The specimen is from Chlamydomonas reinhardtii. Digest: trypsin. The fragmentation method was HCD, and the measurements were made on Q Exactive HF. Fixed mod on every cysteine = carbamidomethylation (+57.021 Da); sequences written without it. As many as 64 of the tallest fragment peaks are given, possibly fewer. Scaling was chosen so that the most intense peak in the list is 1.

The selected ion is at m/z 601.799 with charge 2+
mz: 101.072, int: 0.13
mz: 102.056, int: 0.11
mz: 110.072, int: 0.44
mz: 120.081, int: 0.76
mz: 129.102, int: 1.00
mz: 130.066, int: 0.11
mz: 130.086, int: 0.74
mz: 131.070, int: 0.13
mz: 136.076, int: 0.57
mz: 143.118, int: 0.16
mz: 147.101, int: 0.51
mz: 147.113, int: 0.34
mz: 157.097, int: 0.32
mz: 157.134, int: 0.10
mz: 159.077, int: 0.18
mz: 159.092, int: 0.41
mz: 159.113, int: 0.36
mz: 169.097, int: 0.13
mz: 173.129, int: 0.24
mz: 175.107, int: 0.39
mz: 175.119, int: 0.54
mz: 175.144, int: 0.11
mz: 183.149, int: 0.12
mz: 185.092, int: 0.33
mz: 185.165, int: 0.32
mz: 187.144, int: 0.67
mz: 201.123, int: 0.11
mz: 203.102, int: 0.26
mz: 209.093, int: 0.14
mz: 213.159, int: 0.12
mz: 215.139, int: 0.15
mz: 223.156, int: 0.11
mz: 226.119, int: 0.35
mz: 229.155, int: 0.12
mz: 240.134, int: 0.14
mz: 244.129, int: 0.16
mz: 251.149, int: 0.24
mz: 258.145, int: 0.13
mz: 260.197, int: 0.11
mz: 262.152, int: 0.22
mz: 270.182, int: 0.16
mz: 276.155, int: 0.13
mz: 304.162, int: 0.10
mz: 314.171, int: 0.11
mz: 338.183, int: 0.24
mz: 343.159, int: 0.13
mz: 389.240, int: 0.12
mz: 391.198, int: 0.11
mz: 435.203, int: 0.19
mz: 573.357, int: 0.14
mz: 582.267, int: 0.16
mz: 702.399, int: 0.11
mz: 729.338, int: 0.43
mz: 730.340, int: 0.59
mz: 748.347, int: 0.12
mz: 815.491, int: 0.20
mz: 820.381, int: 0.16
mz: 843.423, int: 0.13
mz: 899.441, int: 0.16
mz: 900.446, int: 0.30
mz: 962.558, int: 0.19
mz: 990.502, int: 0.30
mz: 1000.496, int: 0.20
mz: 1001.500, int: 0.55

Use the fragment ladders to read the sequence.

Precursor m/z 601.799, charge 2+, neutral mass 1201.583 Da.

In the y series, reading runs from the C-terminus and begins at water plus a proton (19.018):
y1 175.119: +156.101 = R
y2 304.162: +129.043 = E
y3 435.203: +131.041 = M
y4 582.267: +147.064 = F
y5 729.338: +147.071 = F
y ion 1000.496: +271.158 = an unresolved gap
From the final y ion to the full peptide (MH+): 202.09 = a gap that fits A + M, or T + T (order open)

Reading the b ions from the N-terminus, with a proton (1.007) as the start:
b2 203.102: +202.095 = a gap that fits A + M, or T + T (order open)
b ion 899.441: +696.339 = an unresolved gap
From the last b ion up to MH+ less water: 285.14 = a gap that fits E + R, or V + W (order open)

What the steps support is {202.095}{271.158}FFMER; they leave the rest open.

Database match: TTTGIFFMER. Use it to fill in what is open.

202.095 = TT (calculated 202.095)
271.158 = TGI (calculated 271.153)
Calculated mass 1201.580 Da; observed 1201.583 Da.

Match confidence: firm
Peak annotations: y1 (175.119); y2 (304.162); y3 (435.203); y4 (582.267); y5 (729.338); y8 (1000.496); b2 (203.102); b8 (899.441); b2-H2O (185.092); b4-H2O (343.159); a2 (175.107); a3 (276.155); imm. E (102.056); imm. F (120.081)